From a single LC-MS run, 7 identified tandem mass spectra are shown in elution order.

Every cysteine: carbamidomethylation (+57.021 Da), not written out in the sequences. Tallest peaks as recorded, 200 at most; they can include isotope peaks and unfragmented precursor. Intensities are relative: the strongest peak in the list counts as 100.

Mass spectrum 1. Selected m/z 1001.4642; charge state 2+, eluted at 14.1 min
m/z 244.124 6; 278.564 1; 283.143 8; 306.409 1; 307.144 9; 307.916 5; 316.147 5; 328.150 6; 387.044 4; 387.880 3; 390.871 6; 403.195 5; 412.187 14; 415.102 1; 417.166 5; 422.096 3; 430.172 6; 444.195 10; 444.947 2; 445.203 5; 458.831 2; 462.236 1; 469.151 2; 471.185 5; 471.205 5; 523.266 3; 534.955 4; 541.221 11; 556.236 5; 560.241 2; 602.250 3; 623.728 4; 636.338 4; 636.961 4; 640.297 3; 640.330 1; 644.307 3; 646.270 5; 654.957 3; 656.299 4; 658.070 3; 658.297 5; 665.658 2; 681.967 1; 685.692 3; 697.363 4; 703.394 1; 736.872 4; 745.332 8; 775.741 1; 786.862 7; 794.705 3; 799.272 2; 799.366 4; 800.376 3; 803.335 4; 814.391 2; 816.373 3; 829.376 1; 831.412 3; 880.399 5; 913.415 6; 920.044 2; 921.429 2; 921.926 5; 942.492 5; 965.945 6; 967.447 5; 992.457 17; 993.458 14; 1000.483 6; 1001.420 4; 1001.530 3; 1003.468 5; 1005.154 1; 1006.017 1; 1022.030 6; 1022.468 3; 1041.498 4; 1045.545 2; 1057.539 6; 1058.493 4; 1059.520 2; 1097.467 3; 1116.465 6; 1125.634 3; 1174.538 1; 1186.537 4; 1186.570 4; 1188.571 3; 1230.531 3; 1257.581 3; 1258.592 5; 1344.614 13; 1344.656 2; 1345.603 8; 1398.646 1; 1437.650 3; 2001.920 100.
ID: AATGEEVSAEDLGGATVHCK (confidence 0.99)
Ions assigned:
244.124 b_3
283.143 b_4-H2O
307.144 y_2
316.147 EVS internal
412.187 b_5-H2O
444.195 y_3
541.221 b_6-H2O
640.297 b_7-H2O
644.307 y_5
658.297 b_7
745.332 b_8
786.862 y_15^2+
816.373 b_9
921.429 y_18-H2O^2+
921.926 y_18-NH3^2+
942.492 y_9
965.945 y_19^2+
992.457 prec-H2O^2+
1186.537 y_11
1230.531 b_13
1257.581 y_12
1344.614 y_13

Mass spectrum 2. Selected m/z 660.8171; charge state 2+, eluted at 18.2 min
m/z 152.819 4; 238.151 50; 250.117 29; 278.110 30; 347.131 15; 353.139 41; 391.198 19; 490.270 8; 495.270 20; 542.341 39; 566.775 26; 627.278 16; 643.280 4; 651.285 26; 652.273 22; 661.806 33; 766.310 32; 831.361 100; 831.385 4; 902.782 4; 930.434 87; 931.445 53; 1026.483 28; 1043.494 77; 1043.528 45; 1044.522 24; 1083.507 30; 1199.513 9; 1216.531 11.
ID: NYIVYNYSER (confidence 0.90)
Ions assigned:
250.117 a_2
278.110 b_2
391.198 b_3
490.270 b_4
651.285 y_5-NH3
831.361 y_6
930.434 b_7
931.445 b_7 13C
1026.483 y_8-NH3
1043.528 y_8
1044.522 y_8 13C

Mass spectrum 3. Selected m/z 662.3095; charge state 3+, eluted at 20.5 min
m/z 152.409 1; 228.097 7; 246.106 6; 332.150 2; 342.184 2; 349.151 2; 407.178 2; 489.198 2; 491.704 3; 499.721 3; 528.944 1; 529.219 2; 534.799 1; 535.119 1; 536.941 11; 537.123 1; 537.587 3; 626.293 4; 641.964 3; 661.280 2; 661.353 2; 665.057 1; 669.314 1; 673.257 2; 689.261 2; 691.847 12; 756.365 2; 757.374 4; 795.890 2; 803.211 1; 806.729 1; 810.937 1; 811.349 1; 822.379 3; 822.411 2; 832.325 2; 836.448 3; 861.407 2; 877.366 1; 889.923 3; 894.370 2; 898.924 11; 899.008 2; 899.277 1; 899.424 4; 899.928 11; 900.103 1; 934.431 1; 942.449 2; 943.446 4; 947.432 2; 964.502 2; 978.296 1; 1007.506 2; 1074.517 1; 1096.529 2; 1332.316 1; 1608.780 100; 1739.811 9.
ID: TSGMPEICQEYSGTLRR (confidence 0.90)
Ions assigned:
228.097 b_3-H2O
246.106 b_3
626.293 y_10-H2O^2+
691.847 y_11^2+
756.365 y_12^2+
795.890 y_13-H2O^2+
861.407 y_14-H2O^2+
889.923 y_15-H2O^2+
898.924 y_15^2+
899.424 y_15^2+ 13C
942.449 y_16^2+
1608.780 y_13
1739.811 y_14

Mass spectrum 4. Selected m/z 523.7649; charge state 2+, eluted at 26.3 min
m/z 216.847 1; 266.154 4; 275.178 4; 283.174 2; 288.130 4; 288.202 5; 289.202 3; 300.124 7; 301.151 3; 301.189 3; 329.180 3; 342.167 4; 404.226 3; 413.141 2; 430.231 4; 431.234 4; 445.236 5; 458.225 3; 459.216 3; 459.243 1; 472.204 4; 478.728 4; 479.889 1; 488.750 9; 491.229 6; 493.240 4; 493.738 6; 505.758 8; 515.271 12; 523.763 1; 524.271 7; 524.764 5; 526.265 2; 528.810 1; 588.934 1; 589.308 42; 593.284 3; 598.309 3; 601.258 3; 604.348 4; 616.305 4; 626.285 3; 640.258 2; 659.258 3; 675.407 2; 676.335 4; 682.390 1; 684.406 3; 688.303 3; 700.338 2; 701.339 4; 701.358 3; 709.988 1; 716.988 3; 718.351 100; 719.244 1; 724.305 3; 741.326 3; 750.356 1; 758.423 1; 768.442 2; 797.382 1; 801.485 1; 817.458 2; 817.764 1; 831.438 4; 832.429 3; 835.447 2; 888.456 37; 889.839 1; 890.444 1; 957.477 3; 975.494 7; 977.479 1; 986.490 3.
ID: ASGIEWDLR (confidence 0.99)
Ions assigned:
288.202 y_2
301.189 a_4
329.180 b_4
430.231 a_5
458.225 b_5
523.763 prec^2+
589.308 y_4
626.285 b_6-H2O
700.338 y_5-H2O
718.351 y_5
741.326 b_7-H2O
831.438 y_6
888.456 y_7
957.477 y_8-H2O
975.494 y_8

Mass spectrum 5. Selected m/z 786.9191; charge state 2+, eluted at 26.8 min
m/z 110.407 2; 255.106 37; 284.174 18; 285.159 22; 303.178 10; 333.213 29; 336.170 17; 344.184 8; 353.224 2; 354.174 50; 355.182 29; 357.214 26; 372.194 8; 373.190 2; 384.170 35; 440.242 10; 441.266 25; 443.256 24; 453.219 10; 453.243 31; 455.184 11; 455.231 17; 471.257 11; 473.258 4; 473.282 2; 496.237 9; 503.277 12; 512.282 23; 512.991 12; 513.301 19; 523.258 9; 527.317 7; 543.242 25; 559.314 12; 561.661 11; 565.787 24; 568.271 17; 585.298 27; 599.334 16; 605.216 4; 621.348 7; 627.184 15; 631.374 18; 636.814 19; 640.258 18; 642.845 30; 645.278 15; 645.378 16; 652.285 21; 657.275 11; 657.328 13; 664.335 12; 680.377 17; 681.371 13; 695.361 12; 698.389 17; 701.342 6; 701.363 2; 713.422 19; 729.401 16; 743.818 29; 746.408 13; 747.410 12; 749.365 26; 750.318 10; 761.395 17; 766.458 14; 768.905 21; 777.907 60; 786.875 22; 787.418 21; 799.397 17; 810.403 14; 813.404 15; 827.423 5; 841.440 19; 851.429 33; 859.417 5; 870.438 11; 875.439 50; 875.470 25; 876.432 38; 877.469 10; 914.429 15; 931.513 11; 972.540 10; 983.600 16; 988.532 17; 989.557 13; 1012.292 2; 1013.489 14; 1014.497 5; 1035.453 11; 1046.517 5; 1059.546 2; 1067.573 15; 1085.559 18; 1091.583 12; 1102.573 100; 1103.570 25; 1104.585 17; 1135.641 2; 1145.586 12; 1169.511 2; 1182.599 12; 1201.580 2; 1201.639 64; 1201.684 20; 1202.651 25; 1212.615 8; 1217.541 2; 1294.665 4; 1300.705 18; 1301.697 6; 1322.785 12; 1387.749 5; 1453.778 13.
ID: NASVVNLEDANLVSK (confidence 0.99)
Ions assigned:
255.106 b_3-H2O
333.213 y_3
354.174 b_4-H2O
357.214 ASVV internal
372.194 b_4
453.243 b_5-H2O
471.257 b_5
568.271 b_6-NH3
585.298 b_6
631.374 y_6
680.377 b_7-H2O
698.389 b_7
746.408 y_7
747.410 y_7 13C
777.907 prec-H2O^2+
810.403 b_8-NH3
827.423 b_8
875.439 y_8
988.532 y_9
1013.489 b_10
1014.497 b_10 13C
1085.559 y_10-NH3
1102.573 y_10
1103.570 y_10 13C
1201.639 y_11
1202.651 y_11 13C
1300.705 y_12
1301.697 y_12 13C
1387.749 y_13

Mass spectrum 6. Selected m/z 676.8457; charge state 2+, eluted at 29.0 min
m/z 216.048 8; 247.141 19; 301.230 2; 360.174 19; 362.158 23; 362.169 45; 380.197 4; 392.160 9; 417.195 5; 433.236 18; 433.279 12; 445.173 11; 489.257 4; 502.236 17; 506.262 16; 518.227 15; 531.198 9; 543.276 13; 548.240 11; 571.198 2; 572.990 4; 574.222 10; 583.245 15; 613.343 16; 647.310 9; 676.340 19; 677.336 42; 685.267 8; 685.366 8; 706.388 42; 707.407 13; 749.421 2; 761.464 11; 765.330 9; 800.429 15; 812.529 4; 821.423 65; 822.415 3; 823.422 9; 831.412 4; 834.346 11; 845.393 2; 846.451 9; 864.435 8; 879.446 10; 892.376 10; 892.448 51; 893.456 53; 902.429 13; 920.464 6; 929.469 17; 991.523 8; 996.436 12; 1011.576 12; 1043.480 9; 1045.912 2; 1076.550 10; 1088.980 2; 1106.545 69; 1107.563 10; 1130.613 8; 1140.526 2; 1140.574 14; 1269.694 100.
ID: FVDVADAPYLSR (confidence 0.90)
Ions assigned:
247.141 b_2
362.169 b_3
647.310 b_6
706.388 y_6
821.423 y_7
892.448 y_8
893.456 y_8 13C
991.523 y_9
1106.545 y_10

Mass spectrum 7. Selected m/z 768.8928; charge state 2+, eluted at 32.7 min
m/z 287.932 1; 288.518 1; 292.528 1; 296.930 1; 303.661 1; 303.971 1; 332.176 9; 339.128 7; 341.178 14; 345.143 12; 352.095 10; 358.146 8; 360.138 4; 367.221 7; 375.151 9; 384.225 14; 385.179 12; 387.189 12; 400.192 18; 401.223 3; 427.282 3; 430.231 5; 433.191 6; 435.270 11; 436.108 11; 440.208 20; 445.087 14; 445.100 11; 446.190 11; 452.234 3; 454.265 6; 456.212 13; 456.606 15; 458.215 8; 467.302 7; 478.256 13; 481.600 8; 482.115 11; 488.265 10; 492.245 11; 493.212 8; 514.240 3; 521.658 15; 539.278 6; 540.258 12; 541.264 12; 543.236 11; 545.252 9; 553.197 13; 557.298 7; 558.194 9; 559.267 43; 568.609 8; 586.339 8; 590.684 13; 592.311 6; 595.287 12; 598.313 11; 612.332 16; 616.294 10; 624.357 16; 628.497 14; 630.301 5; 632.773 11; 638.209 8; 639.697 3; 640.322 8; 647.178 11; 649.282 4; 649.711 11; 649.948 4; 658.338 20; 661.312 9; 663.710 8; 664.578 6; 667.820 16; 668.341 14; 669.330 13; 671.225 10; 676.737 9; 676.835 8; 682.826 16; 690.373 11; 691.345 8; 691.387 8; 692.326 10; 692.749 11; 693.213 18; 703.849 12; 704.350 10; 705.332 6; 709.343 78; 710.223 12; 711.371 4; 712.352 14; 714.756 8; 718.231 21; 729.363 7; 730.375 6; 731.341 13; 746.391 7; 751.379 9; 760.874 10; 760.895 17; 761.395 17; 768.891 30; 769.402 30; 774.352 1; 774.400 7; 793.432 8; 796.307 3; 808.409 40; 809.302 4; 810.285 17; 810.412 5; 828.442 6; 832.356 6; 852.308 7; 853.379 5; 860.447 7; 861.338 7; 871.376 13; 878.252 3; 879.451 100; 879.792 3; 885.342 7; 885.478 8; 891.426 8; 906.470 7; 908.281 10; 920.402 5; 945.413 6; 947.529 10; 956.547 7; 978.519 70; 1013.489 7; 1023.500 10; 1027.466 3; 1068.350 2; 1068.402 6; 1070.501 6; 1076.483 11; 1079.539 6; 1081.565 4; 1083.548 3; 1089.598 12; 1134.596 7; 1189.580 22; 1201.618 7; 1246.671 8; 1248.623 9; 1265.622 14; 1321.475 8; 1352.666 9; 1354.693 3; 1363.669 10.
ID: LASGETVAVNCLFR (confidence 0.99)
Ions assigned:
375.151 SGET internal
384.225 VAVN internal
387.189 GETV internal
430.231 a_5
435.270 y_3
440.208 b_5-H2O
458.215 b_5
559.267 b_6
640.322 b_7-H2O
658.338 b_7
667.820 y_12-H2O^2+
676.835 y_12^2+
692.326 y_5-NH3
703.849 y_13-NH3^2+
704.350 y_13-NH3^2+ 13C
709.343 y_5
711.371 b_8-H2O
712.352 y_13^2+
729.363 b_8
768.891 prec^2+
808.409 y_6
828.442 b_9
879.451 y_7
978.519 y_8
1248.623 y_11-NH3
1265.622 y_11
1352.666 y_12

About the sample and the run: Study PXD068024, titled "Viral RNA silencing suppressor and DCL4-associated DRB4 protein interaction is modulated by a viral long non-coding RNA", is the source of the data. Taxon: Nicotiana benthamiana. The study searches for host protein partners of the beet necrotic yellow vein virus silencing suppressor p14 in Nicotiana benthamiana leaves. Partners were captured by anti-Flag immunoprecipitation of transiently expressed Flag-p14 (against untagged p14) and by TurboID proximity labelling of TurboID-EYFP-p14 (against TurboID-EYFP), three biological replicates per construct, followed by LC-MS/MS. The sample: material: leaf; treatment: TurboID-EYFP-p14 (bait); extract: streptavidin enrichment of biotinylated proteins; dose: 200 µM biotin; time: 40 h post-infiltration plus 6 h biotin; method: timsTOF Pro 2, DDA. The digesting enzyme was trypsin.